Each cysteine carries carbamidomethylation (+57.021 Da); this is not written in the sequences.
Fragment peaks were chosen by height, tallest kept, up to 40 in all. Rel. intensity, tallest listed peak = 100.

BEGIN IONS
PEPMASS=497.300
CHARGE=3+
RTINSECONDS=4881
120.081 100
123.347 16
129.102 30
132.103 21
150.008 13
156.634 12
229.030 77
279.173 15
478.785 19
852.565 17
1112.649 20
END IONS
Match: KVRLAQPYVGVFL
Assignment confidence: 90%
Modifications: none; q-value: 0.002; Organism: Homo sapiens; Residues whose order the peaks leave open: K1-Y8, V9-G10
Labelled peaks:
imm(F): 120.081
y1: 132.103
y2: 279.173
b8^2: 478.785
b10: 1112.649

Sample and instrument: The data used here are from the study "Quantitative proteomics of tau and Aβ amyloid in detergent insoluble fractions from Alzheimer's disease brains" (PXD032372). Taxon: Homo sapiens. Experimental condition: material: frontal cortex; clinical group: Alzheimer's disease. Digestion was done with Lys-N. Peptides were fragmented with HCD and the spectra were recorded on Orbitrap Eclipse.